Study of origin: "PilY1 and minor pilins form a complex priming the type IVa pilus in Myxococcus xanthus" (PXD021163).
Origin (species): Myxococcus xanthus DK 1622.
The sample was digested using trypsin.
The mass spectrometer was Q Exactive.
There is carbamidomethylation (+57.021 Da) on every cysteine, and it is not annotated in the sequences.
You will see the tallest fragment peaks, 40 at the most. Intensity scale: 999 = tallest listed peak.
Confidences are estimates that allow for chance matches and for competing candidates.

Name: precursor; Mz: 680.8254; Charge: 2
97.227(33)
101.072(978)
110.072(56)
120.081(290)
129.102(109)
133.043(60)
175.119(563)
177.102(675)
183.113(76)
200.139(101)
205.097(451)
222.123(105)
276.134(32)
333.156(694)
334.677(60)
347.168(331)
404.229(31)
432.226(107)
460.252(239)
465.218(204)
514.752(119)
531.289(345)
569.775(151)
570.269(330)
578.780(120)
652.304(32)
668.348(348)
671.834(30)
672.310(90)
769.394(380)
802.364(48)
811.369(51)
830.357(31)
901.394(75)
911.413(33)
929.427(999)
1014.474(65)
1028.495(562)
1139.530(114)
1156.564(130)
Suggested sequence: GFQVCTHAIGDR 99%
Modifications: only the fixed ones
Calculated mass: 1359.6354 Da
Matched intensity: 94%
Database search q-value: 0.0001
Order not fixed by the main ion series: G1-F2, G10-D11
Fragment annotation: {"101.072": "immonium Q", "110.072": "immonium H", "120.081": "immonium F", "133.043": "immonium C(cam)", "175.119": "y1", "177.102": "a2", "205.097": "b2", "276.134": "internal FQ", "333.156": "b3", "334.677": "y6++", "347.168": "y3", "404.229": "a4", "432.226": "b4", "460.252": "y4", "465.218": "y8++", "514.752": "y9++", "531.289": "y5", "569.775": "y10-H2O++", "570.269": "y10-NH3++", "578.780": "y10++", "668.348": "y6", "672.310": "precursor-NH3++", "769.394": "y7", "802.364": "a7", "830.357": "b7", "901.394": "b8", "911.413": "y8-H2O", "929.427": "y8", "1014.474": "b9", "1028.495": "y9", "1139.530": "y10-NH3", "1156.564": "y10"}